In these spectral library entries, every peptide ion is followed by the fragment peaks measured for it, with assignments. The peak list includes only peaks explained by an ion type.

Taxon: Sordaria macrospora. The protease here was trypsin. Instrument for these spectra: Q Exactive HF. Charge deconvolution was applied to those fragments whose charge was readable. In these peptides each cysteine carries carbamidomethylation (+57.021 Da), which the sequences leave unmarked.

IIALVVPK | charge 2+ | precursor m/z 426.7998
pico m/z 70.066, int. 12.4 = immonium P
pico m/z 72.082, int. 9.5 = immonium V
pico m/z 84.082, int. 3.7 = immonium K-NH3
pico m/z 86.097, int. 100.0 = immonium L/I
pico m/z 129.103, int. 4.3 = y1-H2O
pico m/z 147.113, int. 6.1 = y1
pico m/z 157.134, int. 4.3 = internal-IA-CO
pico m/z 169.134, int. 2.6 = internal-VP-CO
pico m/z 185.129, int. 9.6 = internal-IA
pico m/z 197.128, int. 2.3 = internal-VP
pico m/z 199.181, int. 53.9 = a2
pico m/z 226.155, int. 5.4 = y2-H2O
pico m/z 227.176, int. 12.4 = b2
pico m/z 244.166, int. 50.2 = y2
pico m/z 284.197, int. 28.1 = internal-ALV
pico m/z 298.213, int. 4.9 = b3
pico m/z 343.235, int. 7.8 = y3
pico m/z 383.265, int. 7.1 = internal-ALVV
pico m/z 397.284, int. 4.2 = internal-IALV
pico m/z 442.300, int. 2.9 = y4
pico m/z 555.385, int. 3.0 = y5
pico m/z 626.424, int. 23.1 = y6
pico m/z 739.504, int. 2.4 = y7
Chance of being right: 99%

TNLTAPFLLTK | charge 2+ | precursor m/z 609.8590
pico m/z 86.097, int. 67.2 = immonium L/I
pico m/z 120.081, int. 35.0 = immonium F
pico m/z 129.103, int. 18.6 = y1-H2O
pico m/z 147.113, int. 10.7 = y1
pico m/z 187.144, int. 22.4 = internal-LT-CO
pico m/z 197.129, int. 11.9 = internal-LT-H2O
pico m/z 199.071, int. 9.5 = b2-NH3
pico m/z 215.139, int. 19.2 = internal-LT
pico m/z 216.098, int. 100.0 = b2
pico m/z 245.129, int. 9.7 = internal-PF
pico m/z 248.162, int. 10.1 = y2
pico m/z 329.181, int. 16.5 = b3
pico m/z 358.212, int. 21.0 = internal-PFL
pico m/z 361.244, int. 13.8 = y3
pico m/z 471.299, int. 10.2 = internal-PFLL
pico m/z 474.328, int. 10.1 = y4
pico m/z 718.451, int. 63.9 = y6
pico m/z 789.489, int. 41.0 = y7
pico m/z 890.532, int. 61.6 = y8
pico m/z 1003.609, int. 32.8 = y9
Chance of being right: 99%